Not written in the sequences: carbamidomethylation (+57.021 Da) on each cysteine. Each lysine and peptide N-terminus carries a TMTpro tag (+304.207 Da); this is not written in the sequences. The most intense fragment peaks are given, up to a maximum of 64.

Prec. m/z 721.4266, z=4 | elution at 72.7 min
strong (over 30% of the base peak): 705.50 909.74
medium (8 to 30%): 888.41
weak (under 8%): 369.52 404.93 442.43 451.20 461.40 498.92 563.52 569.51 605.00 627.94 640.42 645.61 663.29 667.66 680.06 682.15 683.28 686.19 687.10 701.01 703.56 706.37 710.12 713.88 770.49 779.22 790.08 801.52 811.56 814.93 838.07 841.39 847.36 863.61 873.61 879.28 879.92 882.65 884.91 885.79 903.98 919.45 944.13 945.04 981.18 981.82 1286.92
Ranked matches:
- KAITDAAM(ox)MAEELKK - 75%
- KAITDAAMM(ox)AEELKK - 25%
Localization is not certain.
Assignments, assuming the first: 451.20 y(1), 498.92 y(3)^2, 563.52 y(4)^2, 627.94 y(5)^2, 873.61 y(10)^2, 461.40 b(3)^2, 569.51 b(5)^2, 605.00 b(6)^2, 640.42 b(7)^2

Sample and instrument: This one is from Homo sapiens. The study asks how extracellular matrix remodelling in heart failure changes the RNA-binding protein hnRNPC, its localisation to the sarcomeric Z-disk, and alternative splicing. The proteomics part uses hnRNPC immunoprecipitation and TMT-labelled quantitative proteomics. Proteolysis was carried out with trypsin. Instrument and fragmentation method: Orbitrap Fusion Lumos, CID. Fragments were measured at unit resolution, so match them within 0.5 m/z.